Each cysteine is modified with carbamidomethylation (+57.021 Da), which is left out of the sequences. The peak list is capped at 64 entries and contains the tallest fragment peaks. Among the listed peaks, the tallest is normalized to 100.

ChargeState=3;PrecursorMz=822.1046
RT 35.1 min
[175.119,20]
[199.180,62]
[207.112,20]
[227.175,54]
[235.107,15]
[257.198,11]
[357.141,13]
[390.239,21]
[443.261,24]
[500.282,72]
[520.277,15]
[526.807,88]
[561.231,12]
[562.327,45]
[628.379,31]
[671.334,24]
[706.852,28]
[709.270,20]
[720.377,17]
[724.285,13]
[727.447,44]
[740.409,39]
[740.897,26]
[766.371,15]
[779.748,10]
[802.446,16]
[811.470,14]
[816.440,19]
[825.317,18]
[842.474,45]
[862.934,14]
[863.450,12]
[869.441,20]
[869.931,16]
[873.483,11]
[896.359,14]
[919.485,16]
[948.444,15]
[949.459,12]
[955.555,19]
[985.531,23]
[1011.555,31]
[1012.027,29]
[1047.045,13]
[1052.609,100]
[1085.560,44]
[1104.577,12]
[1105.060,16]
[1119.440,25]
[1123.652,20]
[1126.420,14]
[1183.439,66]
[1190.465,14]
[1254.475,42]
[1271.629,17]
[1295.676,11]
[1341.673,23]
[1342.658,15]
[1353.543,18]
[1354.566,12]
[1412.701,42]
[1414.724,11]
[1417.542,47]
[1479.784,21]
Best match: KKDAPSIASSPSGDAPIDVKPVER (secure)
Elemental formula: C106H178N30O37
Calculated monoisotopic mass: 2463.2969 Da
Error: -2.0 ppm
Explained intensity: 47%
Cleavages seen: 15 of 23
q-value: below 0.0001
Order not shown by the fragments: P5-S6, P11-D14, P21-E23
Interpreted peaks:
- y1, 175.119
- b2, 257.198
- int. PSGD, 357.141
- b4, 443.261
- y4, 500.282
- y9^2, 526.807
- y10^2, 562.327
- y5, 628.379
- b14^2, 671.334
- b15^2, 706.852
- y6, 727.447
- b8, 811.470
- p-17^3, 816.440
- y7, 842.474
- y17^2, 862.934
- b18^2, 869.441
- y18^2, 919.485
- y8, 955.555
- b10, 985.531
- y21^2, 1047.045
- y9, 1052.609
- y10, 1123.652
- b14, 1341.673
- b15, 1412.701
- y14, 1479.784

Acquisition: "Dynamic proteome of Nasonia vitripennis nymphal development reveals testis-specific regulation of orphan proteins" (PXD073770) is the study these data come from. Sample source (organism): Nasonia vitripennis. Protease for the digest: trypsin. Source instrument: Q Exactive HF.